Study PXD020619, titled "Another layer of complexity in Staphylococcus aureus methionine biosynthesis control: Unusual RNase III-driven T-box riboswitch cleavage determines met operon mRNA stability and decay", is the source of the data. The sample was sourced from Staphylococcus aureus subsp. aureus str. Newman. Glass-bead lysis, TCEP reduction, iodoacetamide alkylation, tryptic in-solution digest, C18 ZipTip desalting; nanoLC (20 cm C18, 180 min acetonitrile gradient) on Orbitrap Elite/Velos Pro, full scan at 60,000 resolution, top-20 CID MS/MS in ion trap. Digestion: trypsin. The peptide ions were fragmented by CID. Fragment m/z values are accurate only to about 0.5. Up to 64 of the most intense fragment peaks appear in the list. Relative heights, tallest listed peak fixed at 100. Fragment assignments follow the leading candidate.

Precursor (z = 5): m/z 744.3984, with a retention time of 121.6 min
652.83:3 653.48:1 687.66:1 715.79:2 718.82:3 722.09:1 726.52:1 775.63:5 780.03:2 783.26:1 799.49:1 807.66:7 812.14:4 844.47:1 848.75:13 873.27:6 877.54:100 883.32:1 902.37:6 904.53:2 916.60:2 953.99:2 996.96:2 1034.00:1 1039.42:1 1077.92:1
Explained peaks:
652.83  y11^2
877.54  y22-H2O^3 or y22-NH3^3
902.37  y15-H2O^2
Proposed sequence: LVDFQQQIVDHIQPVK(+8.01)QEFIPAER(+10.01)DEALVER(+10.01)
Confidence: fairly confident, 85%
Chemical formula: C147[13C]18H261N35[15N]10O51 | Error: +1.0 ppm | Intensity explained: 64% | Cleavages seen: 1 of 30 | From protein: Polyribonucleotide nucleotidyltransferase (pnp, A6QGH3) | Position in protein: 215-245 | Protein's organism: Staphylococcus aureus | Order taken from the database: L1-I20, P21-R31